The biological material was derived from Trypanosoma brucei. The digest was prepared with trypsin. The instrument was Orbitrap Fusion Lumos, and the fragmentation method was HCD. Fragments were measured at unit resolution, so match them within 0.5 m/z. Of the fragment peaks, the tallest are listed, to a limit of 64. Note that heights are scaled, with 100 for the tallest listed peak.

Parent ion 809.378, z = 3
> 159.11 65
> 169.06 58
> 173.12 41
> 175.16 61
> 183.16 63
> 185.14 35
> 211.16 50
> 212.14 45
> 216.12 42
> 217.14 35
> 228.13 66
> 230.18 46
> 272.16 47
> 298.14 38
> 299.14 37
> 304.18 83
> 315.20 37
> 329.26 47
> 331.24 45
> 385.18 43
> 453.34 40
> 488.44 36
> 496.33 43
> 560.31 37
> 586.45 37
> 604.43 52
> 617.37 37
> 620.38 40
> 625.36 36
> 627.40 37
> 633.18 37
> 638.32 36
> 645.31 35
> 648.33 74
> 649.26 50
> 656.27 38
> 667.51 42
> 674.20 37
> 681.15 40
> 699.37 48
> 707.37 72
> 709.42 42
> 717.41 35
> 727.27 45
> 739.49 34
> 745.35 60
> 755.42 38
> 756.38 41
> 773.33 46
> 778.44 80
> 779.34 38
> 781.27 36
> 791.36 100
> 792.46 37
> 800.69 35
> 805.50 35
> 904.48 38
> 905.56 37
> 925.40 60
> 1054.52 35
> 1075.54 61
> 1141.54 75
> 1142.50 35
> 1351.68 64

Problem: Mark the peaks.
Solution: {"y1 +R": 175.16, "y2 +E": 304.18, "y5 +NSD": 620.38, "y6 +S": 707.37, "y7 +A": 778.44, "y8 +F": 925.40, "y9 +E": 1054.52, "y10 +S": 1141.54, "y12 +PL": 1351.68, "b5": 648.33, "b6 +P": 745.35, "b7++ +C(cam)": 453.34, "b9 +VA": 1075.54, "y7 isotope": 779.34, "y10 isotope": 1142.50}

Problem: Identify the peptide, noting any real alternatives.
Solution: YYIHAPC(cam)VAPLSEFASNSDER 99%